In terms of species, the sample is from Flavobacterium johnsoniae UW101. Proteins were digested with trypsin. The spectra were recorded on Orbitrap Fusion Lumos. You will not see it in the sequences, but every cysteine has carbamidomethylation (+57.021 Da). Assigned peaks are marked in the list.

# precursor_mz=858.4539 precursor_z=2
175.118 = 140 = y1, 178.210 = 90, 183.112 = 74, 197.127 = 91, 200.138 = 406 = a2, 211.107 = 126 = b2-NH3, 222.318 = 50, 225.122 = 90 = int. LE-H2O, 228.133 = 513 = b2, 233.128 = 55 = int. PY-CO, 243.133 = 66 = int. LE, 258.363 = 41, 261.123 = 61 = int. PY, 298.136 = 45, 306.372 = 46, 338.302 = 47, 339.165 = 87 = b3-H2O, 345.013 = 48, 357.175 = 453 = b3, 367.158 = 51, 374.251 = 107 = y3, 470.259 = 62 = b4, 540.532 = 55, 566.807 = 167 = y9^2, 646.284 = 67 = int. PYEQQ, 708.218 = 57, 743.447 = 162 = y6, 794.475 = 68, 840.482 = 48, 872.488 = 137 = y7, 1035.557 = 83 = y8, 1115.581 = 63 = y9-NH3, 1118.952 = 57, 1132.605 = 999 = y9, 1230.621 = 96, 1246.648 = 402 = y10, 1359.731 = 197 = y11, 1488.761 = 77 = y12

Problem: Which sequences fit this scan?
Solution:
* NLELNPYEQQIAKR: 0.99

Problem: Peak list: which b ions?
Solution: b2, b3 and b4.